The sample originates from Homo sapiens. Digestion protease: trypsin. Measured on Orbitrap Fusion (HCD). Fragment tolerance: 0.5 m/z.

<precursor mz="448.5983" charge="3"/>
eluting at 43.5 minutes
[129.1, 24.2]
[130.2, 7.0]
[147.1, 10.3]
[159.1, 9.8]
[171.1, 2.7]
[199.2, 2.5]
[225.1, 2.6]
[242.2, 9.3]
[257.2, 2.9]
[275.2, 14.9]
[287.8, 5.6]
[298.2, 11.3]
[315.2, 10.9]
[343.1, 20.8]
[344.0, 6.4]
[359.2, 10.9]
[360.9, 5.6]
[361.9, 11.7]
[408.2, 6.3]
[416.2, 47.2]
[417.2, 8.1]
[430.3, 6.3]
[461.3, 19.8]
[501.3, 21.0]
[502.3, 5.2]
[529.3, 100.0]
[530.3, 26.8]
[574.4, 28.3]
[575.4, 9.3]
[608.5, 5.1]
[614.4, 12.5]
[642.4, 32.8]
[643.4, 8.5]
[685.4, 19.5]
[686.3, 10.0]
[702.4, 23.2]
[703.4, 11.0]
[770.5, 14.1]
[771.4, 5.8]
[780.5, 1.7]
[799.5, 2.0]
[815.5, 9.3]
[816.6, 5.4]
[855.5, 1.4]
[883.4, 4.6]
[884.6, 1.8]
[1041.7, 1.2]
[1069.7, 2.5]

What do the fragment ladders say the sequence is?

Precursor m/z 448.5983, charge 3+, neutral mass 1342.773 Da.

y-ion ladder, read starting at the C-terminus, from H2O plus a proton (19.018):
y1 147.1: +128.1 = K/Q
y2 275.2: +128.1 = K/Q
y3 461.3: +186.1 = W
y4 574.4: +113.1 = L/I
y5 702.4: +128.0 = K/Q
y6 815.5: +113.1 = L/I
Delta (MH+ - last y): 528.3 = a gap, left open

b series | from N-terminus | start H+ (1.007):
b ion 359.2: +358.2 = a gap, left open
b ion 416.2: +57.0 = G
b ion 529.3: +113.1 = L/I
b ion 642.4: +113.1 = L/I
b ion 770.5: +128.1 = K/Q
b ion 883.4: +112.9 = L/I
b ion 1069.7: +186.3 = W
From the final b ion to the full peptide (MH+, water subtracted): 256.1 = maybe K/Q + K/Q

Reading, N- to C-terminus: [358.2]GLL(K/Q)LW(K/Q)(K/Q) (unresolved stretches are given as masses). L stands for leucine or isoleucine, which have the same mass.

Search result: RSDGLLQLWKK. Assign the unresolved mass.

- RSD: calculated 358.160, observed 358.2
Peptide mass: 1342.772 Da (calculated).

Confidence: near certain
Fragment assignments:
529.3 → b5
416.2 → b4
642.4 → b6
574.4 → y4
530.3 → b5 isotope
129.1 → a1 or y1-H2O
702.4 → y5
461.3 → y3
685.4 → y5-NH3
275.2 → y2
770.5 → b7
703.4 → y5 isotope
359.2 → b3
147.1 → y1
686.3 → y5-NH3 isotope
159.1 → immonium W
815.5 → y6
575.4 → y4 isotope
643.4 → b6 isotope
417.2 → b4 isotope
408.2 → y6^2
771.4 → b7 isotope
287.8 → y4^2
816.6 → y6 isotope
883.4 → b8
257.2 → y2-H2O
1069.7 → b9
884.6 → b8 isotope